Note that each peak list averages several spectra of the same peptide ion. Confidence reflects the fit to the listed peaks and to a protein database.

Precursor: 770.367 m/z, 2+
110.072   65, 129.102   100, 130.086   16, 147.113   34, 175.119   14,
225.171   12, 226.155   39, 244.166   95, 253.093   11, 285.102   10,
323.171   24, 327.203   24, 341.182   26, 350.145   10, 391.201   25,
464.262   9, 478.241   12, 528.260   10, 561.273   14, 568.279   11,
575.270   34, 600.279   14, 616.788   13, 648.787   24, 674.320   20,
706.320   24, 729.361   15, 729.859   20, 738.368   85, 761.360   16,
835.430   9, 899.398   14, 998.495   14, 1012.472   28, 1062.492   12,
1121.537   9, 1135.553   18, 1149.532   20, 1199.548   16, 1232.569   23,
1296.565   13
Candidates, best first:
  KPDHYEEIHM(+15.99)PK: 99%
Mods: oxidation on M10 | Molecular formula: C68H102N18O21S | Theoretical neutral mass: 1538.7188 Da | Bonds covered: 8 of 11 | Order not fixed by the main ion series: Y5-I8
Annotated peaks:
147.113: y(1)
244.166: y(2)
391.201: y(3)
528.260: y(4)
1062.492: y(8)
1199.548: y(9)
600.279: y(9)^2
706.320: y(11)^2
226.155: b(2)
341.182: b(3)
478.241: b(4)
1012.472: b(8)
1149.532: b(9)
575.270: b(9)^2
1296.565: b(10)
648.787: b(10)^2
129.102: y(1)-H2O
130.086: y(1)-NH3
327.203: y(3)-CH4SO
464.262: y(4)-CH4SO
835.430: y(7)-CH4SO
998.495: y(8)-CH4SO
1135.553: y(9)-CH4SO
568.279: y(9)-CH4SO^2
674.320: y(11)-CH4SO^2
323.171: b(3)-H2O
1232.569: b(10)-CH4SO
1121.537: a(9)
738.368: parent-CH4SO^2
761.360: parent-H2O^2
253.093: int. DH
285.102: int. HM(+15.99)
350.145: int. PDH
110.072: immonium H

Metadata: The analysed material came from Escherichia coli. The fragmentation method was HCD.